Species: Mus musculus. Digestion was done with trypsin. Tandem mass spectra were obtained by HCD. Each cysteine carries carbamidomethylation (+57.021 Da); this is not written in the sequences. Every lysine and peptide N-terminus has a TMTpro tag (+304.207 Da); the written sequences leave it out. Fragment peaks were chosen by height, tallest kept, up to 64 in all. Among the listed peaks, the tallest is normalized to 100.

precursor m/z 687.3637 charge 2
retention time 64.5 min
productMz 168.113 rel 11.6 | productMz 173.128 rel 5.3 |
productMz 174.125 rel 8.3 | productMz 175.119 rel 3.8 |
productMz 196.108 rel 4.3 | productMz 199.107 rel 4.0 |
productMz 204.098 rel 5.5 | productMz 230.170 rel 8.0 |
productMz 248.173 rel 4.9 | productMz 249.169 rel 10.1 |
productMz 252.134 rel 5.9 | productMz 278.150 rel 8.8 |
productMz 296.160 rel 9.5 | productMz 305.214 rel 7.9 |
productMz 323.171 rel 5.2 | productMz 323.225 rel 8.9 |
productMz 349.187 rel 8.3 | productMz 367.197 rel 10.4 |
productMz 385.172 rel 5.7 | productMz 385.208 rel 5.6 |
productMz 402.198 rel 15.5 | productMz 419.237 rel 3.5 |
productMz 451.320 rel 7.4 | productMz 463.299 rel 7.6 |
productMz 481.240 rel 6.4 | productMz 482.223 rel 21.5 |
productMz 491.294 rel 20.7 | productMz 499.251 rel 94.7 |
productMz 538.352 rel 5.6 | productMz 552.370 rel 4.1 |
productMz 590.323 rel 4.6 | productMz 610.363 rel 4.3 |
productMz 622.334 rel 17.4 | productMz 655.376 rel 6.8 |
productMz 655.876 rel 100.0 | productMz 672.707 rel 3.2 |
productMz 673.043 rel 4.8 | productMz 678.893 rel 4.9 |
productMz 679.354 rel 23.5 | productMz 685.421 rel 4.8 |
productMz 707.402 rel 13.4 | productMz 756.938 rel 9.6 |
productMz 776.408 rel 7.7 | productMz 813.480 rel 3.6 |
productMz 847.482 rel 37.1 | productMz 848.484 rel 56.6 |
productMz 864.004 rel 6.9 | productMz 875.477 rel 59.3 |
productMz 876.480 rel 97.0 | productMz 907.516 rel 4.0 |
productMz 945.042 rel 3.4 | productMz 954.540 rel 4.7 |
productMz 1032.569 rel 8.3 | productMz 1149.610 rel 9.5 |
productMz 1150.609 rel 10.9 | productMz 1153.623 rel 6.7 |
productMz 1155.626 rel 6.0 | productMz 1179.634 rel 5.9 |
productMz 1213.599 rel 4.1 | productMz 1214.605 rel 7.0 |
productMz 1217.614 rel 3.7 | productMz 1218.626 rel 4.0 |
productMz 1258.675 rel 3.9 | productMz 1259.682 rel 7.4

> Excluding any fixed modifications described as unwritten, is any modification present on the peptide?
Nope.

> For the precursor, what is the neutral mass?
Result 1372.713 Da; calc: (m/z − 1.00728) × 2.

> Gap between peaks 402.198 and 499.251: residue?
That is a gap of 97.053, so it matches proline (P) (residue mass 97.053).

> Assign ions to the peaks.
y2: 204.10
y4: 402.20
y5: 499.25
b1: 491.29
b2: 622.33
b3: 679.35
b4: 776.41
b5: 875.48
y4-17: 385.17
y5-18: 481.24
y5-17: 482.22
a1: 463.30
a5: 847.48
PPT-18 internal: 278.15
PPT internal: 296.16
PPTA internal: 367.20
intact tag: 305.21

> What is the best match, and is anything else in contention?
1) WMGPVPPTAN 0.99

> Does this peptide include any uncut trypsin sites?
Missed cleavages: none.

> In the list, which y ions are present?
y2, y4 and y5.

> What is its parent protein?
Glutathione S-transferase kappa 1 (Gstk1, Q9DCM2), residues 214 to 223.

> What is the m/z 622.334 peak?
It is b2 at m/z 622.334: the first 2 residues (WM), charge 1+.